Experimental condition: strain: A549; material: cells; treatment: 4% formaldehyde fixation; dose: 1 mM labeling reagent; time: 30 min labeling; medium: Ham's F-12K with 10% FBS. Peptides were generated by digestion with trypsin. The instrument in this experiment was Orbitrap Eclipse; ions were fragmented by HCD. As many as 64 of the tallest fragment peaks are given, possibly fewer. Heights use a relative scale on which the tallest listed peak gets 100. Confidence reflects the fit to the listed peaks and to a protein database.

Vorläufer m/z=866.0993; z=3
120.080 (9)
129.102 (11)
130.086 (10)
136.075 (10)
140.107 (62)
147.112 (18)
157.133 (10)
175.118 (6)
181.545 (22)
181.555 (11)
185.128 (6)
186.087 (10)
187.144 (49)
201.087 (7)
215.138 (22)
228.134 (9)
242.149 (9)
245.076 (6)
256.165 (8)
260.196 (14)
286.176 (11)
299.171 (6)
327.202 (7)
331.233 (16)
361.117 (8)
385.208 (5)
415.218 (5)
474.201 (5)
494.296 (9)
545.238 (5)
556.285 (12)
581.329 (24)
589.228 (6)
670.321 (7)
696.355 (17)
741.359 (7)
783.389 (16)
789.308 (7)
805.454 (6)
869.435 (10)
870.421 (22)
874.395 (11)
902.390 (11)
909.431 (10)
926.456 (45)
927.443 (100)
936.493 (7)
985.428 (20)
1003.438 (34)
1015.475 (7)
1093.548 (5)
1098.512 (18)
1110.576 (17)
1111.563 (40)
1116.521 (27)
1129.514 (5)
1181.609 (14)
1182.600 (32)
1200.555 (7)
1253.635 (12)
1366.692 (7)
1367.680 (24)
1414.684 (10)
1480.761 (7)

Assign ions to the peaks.
187.144 (a_2), 926.456 (y_9), 1111.563 (y_10), 1003.438 (b_9), 1182.600 (y_11), 1116.521 (b_10), 1367.680 (y_13), 581.329 (y_5), 215.138 (b_2), 985.428 (b_9-H2O), 1098.512 (b_10-H2O), 147.112 (y_1), 331.233 (y_3), 260.196 (y_2), 1253.635 (y_12), 556.285 (y_10^2), 129.102 (y_1-H2O), 286.176 (b_3), 874.395 (b_8), 869.435 (y_8), 909.431 (y_9-NH3), 130.086 (y_1-NH3), 136.075 (imm Y), 1414.684 (b_13), 157.133 (int IA-CO), 186.087 (int NA), 228.134 (int IN), 494.296 (y_4), 361.117 (int AEC[Carbamidomethyl]), 670.321 (b_6-H2O), 741.359 (b_7-H2O), 201.087 (int AE), 1480.761 (y_14), 185.128 (int IA), 245.076 (int DE), 299.171 (int INA), 415.218 (b_4), 474.201 (int IAEC[Carbamidomethyl])

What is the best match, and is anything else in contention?
  TIAEC[Carbamidomethyl]LADELINAAK[Carbamidomethyl]GSSNSYAIK: 0.90

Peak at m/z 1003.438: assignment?
m/z 1003.438 corresponds to b_9, i.e. the first 9 residues (TIAECLADE), charge 1+.